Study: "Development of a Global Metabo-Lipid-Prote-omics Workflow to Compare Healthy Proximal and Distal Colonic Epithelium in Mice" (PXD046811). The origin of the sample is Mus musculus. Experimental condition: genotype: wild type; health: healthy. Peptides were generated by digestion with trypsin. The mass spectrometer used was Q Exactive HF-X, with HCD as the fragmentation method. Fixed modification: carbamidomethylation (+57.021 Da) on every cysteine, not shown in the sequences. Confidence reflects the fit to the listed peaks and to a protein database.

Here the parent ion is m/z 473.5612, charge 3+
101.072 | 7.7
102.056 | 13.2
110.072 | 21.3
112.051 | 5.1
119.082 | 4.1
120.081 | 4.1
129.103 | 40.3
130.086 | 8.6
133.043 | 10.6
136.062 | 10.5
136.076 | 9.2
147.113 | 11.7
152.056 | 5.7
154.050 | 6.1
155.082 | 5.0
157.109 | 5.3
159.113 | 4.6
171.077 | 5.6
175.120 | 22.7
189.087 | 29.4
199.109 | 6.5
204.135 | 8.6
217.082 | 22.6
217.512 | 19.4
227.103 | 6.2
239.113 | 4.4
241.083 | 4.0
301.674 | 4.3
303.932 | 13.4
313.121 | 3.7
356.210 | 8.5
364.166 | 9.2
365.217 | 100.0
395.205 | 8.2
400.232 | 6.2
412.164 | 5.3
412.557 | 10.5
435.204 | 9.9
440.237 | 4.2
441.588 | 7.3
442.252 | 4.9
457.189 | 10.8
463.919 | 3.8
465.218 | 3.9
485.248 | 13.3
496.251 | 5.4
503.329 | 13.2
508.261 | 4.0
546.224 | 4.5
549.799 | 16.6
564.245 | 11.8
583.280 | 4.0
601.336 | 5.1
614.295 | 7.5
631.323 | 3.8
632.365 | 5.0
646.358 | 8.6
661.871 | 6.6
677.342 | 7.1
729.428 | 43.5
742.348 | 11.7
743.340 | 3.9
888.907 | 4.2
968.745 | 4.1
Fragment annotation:
101.072 imm. Q
102.056 imm. E
129.103 y1-H2O
130.086 y1-NH3
133.043 imm. C(cam)
147.113 y1
204.135 y2
356.210 b3
364.166 y3
435.204 y4
485.248 b4
564.245 y5
614.295 b5
677.342 y6
742.348 b6
Top hit: RQAEEQLEACGK
Confidence: firm, 99%
Runners-up: none
Elemental formula: C56H95N19O22S
Calculated mass: 1417.6620 Da
Error: -0.1 ppm
Matched intensity: 26%
Cleavages seen: 9 of 11
From protein: Plasmalemma vesicle associated protein (Plvap, G3X924)
Order not fixed by the main ion series: R1-A3